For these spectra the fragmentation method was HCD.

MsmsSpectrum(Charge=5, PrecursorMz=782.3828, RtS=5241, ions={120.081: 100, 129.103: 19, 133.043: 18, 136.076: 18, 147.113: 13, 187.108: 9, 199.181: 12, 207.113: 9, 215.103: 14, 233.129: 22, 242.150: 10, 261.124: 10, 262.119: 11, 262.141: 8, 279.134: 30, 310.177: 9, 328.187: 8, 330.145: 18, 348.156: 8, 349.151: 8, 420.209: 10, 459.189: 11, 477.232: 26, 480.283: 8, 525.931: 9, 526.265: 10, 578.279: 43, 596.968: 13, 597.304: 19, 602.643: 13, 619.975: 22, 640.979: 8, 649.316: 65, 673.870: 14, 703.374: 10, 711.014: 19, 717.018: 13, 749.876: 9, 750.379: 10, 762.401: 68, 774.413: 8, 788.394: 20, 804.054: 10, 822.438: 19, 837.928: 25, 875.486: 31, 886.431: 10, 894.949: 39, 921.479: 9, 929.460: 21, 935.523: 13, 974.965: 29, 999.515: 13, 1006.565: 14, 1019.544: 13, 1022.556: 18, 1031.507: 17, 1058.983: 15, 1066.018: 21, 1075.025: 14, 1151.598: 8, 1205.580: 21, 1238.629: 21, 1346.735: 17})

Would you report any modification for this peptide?
Yes; carbamidomethylation on C18.

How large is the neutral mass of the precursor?
Mass (neutral) 3906.878 Da, computed as (m/z − 1.00728) × 5.

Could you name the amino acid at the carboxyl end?
K, lysine.

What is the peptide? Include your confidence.
TTSKPSHLVDAHTAEVNC(cam)LSFNPYSEFILATGSADK 99%

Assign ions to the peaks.
y1: 147.113
y2: 262.141
y4: 420.209
y5: 477.232
y6: 578.279
y7: 649.316
y8: 762.401
y9: 875.486
y10: 1022.556
y11: 1151.598
y12: 1238.629
y14(2+): 749.876
b15(2+): 788.394
b15(3+): 525.931
b16(2+): 837.928
b17(2+): 894.949
b17(3+): 596.968
b18(2+): 974.965
b19(2+): 1031.507
b20(2+): 1075.025
b20(3+): 717.018
b22(2+): 1205.580
b22(3+): 804.054
y1-H2O: 129.103
b17-NH3(2+): 886.431
b20-H2O(2+): 1066.018
internal PY-CO: 233.129
internal PY: 261.124
internal FN: 262.119
internal PYS-H2O: 330.145
internal PYS: 348.156
internal SFN: 349.151
imm(F): 120.081
imm(C(cam)): 133.043
imm(Y): 136.076
b15(3+)+i: 526.265
b17(3+)+i: 597.304
y14(2+)+i: 750.379
Looks chimeric with: DVLQSASGQLPATAALNEVGIYK/3 at m/z 782.42, with b2 215.103, y2 310.177, b3 328.187, y4 480.283, y7 822.438, y8 935.523, b10 999.515, y9 1006.565, y13 1346.735